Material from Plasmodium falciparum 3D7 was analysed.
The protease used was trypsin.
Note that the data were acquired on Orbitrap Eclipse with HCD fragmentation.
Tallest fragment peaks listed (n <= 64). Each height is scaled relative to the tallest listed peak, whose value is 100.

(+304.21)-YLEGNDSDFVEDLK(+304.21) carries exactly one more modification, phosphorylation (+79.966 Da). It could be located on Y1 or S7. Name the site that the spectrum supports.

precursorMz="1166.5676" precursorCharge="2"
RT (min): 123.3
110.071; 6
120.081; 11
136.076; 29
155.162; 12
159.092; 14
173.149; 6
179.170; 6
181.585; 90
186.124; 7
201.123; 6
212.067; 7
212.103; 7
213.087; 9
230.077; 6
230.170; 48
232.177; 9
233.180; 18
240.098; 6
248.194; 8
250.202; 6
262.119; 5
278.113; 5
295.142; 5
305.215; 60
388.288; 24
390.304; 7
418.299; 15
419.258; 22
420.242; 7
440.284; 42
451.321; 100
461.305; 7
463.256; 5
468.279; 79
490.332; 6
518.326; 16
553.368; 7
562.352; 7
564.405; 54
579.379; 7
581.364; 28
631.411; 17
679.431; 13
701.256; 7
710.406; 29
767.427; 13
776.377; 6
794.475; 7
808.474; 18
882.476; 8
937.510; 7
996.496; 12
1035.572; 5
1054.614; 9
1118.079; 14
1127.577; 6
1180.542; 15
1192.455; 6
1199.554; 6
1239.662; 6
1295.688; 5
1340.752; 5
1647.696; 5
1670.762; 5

The site that agrees with b(1) at 468.279, b(2) at 581.364 and b(3) at 710.406 is S7 and not Y1. The modification is placed on S7, which gives (+304.21)-YLEGNDS(+79.97)DFVEDLK(+304.21).

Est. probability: 99%
Peak identities:
- 451.32: y(1)
- 468.28: b(1)
- 305.22: tag ion
- 564.41: y(2)
- 440.28: a(1)
- 136.08: imm(Y)
- 710.41: b(3)
- 581.36: b(2)
- 808.47: y(4)
- 1180.54: b(8)-H3PO4
- 679.43: y(3)
- 767.43: b(4)
- 996.50: b(6)
- 120.08: imm(F)
- 1054.61: y(6)
- 553.37: a(2)
- 230.08: internal ND
- 1670.76: b(12)-H3PO4